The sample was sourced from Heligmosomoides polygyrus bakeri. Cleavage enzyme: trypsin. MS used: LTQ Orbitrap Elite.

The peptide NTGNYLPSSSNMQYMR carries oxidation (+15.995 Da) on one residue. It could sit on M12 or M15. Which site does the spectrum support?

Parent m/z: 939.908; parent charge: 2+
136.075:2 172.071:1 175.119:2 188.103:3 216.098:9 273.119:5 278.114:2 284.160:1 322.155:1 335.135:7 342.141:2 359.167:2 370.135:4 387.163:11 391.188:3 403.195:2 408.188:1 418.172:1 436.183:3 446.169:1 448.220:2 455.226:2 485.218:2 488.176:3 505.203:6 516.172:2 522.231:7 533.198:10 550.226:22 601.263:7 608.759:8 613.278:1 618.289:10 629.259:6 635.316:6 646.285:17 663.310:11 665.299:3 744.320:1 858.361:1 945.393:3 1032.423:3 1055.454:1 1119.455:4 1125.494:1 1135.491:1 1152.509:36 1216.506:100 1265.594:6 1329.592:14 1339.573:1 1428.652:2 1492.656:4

The assignment to M15 agrees with y2 at 322.155, y3 at 485.218 and y4 at 613.278, while the assignment to M12 does not. M15 is the modified position, so the peptide reads NTGNYLPSSSNMQYM[Oxidation]R.

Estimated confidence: confident, 99%
Interpreted peaks: imm Y at 136.075; internal GN at 172.071; y1 at 175.119; a2 at 188.103; b2 at 216.098; b3 at 273.119; internal NY at 278.114; y2 at 322.155; internal GNY at 335.135; a4 at 359.167; b4-NH3 at 370.135; b4 at 387.163; internal TGNY at 436.183; internal GNYL at 448.220; y3 at 485.218; a5 at 522.231; b5-NH3 at 533.198; b5 at 550.226; y10++ at 608.759; y4 at 613.278; a6 at 635.316; b6-NH3 at 646.285; b6 at 663.310; y11++ at 665.299; y5 at 744.320; y6 at 858.361; y7 at 945.393; y8 at 1032.423; y9-CH4SO at 1055.454; y9 at 1119.455; b11 at 1135.491; y10-CH4SO at 1152.509; y10 at 1216.506; y11-CH4SO at 1265.594; y11 at 1329.592; y12-CH4SO at 1428.652; y12 at 1492.656